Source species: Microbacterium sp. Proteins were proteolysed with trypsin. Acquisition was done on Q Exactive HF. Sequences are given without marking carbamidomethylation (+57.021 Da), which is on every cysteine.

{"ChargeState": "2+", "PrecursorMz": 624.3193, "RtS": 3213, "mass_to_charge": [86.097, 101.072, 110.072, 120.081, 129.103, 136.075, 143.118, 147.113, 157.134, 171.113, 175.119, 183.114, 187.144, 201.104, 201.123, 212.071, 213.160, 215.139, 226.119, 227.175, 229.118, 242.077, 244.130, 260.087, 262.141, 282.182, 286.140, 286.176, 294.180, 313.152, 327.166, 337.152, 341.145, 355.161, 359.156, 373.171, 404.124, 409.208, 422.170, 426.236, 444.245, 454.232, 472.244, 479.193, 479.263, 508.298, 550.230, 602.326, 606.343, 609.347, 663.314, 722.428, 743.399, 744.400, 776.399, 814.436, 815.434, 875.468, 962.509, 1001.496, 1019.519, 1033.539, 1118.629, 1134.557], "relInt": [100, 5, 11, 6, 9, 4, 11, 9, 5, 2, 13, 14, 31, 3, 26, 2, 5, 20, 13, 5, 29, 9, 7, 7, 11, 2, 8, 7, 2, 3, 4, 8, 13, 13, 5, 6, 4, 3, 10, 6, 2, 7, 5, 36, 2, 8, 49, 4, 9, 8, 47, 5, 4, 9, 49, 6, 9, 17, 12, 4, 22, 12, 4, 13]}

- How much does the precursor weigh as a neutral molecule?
  Taking the proton mass 1.00728 off the m/z and then multiplying by 2 gives 1246.624 Da.

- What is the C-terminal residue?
  The residue is lysine (K).

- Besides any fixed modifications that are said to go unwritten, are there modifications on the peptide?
  Nope.

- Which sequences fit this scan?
  LDGSVLLAGCDK 99%

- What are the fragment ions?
  86.097 imm L/I | 129.103 y1-H2O | 147.113 y1 | 201.123 a2 | 213.160 VL internal | 227.175 LL internal | 229.118 b2 | 242.077 DGS-H2O internal | 244.130 y2-H2O | 260.087 DGS internal | 262.141 y2 | 286.140 b3 | 355.161 b4-H2O | 359.156 DGSV internal | 373.171 b4 | 404.124 AGCD internal | 422.170 y3 | 444.245 a5 | 454.232 b5-H2O | 472.244 b5 | 479.193 y4 | 550.230 y5 | 663.314 y6 | 776.399 y7 | 875.468 y8 | 962.509 y9 | 1019.519 y10 | 1134.557 y11

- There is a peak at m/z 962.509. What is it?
  Identity of m/z 962.509: y9 - the last 9 residues (SVLLAGCDK), charge 1+.

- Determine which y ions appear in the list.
  y1, y2, y3, y4, y5, y6, y7, y8, y9, y10 and y11.

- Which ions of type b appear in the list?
  b2, b3, b4 and b5.